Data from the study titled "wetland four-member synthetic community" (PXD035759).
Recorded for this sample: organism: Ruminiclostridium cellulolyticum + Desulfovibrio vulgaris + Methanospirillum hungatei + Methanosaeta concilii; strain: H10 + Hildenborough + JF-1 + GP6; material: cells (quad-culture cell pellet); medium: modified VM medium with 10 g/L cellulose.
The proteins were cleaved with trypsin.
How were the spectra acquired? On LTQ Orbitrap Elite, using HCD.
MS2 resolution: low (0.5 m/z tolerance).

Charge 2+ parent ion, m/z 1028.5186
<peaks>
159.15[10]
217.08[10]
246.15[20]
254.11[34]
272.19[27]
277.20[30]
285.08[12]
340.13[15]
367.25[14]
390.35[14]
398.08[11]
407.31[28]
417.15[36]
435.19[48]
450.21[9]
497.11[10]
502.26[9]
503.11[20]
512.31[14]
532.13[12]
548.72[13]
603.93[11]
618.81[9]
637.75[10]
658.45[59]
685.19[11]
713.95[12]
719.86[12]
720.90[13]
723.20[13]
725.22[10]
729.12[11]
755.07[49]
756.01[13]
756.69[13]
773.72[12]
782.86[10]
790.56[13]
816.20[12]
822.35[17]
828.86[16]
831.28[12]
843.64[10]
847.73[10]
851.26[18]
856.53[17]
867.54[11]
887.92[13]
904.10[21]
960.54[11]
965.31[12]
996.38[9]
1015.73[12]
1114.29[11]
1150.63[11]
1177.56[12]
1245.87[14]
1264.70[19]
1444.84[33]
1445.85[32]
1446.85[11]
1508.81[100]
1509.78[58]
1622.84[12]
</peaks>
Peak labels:
y2: 246.15
y6: 658.45
y10: 1177.56
y11: 1264.70
y13: 1508.81
y13 2+: 755.07
b2: 159.15
b3: 272.19
b4: 435.19
b3-H2O: 254.11
b4-H2O: 417.15
a4: 407.31
y13 M+1: 1509.78
First choice: ASIYIPFSEQM[Oxidation]DPTTLVK [secure]
Modified residues: oxidation on M11
Formula: C93H146N20O30S
Bond coverage: 8 of 17
Source protein: SLH domain-containing protein (Ccel_3398, B8I1Q1)
Protein positions: 672-689
Observed mass: 2055.023 Da